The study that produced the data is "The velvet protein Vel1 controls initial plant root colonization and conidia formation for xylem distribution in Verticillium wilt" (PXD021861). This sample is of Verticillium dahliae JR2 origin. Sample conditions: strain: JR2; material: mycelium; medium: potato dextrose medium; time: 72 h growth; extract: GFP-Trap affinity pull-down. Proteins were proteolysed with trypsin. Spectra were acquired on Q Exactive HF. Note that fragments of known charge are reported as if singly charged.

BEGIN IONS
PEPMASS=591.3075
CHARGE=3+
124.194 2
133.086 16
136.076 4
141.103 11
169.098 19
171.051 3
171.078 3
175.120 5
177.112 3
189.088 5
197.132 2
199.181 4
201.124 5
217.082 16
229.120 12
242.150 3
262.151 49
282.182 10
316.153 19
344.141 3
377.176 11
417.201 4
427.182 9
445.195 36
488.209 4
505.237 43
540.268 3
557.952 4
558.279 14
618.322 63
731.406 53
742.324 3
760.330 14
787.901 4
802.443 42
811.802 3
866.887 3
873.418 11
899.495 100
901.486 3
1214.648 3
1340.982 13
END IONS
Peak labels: 175.120 is y1 | 262.151 is y2 | 377.176 is y3 | 505.237 is y4 | 618.322 is y5 | 731.406 is y6 | 802.443 is y7 | 899.495 is y8 | 1214.648 is y11 | 217.082 is b2 | 316.153 is b3 | 445.195 is b4 | 558.279 is b5 | 760.330 is b7 | 873.418 is b8 | 488.209 is y4-NH3 | 427.182 is b4-H2O | 540.268 is b5-H2O | 742.324 is b7-H2O | 189.088 is a2 | 417.201 is a4 | 141.103 is internal-PA-CO | 169.098 is internal-PA | 201.124 is internal-IS | 229.120 is internal-VE | 242.150 is internal-LQ | 282.182 is internal-LPA
Possible peptides:
1) TDVEISDLPALLQDSR | very high
Modifications: none; Theoretical neutral mass: 1770.9000 Da; Precursor error: +0.4 ppm; Cleavages seen: 13 of 15; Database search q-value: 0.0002; Measured neutral mass: 1770.901 Da; Order taken from the database: T1-D2, S6-D7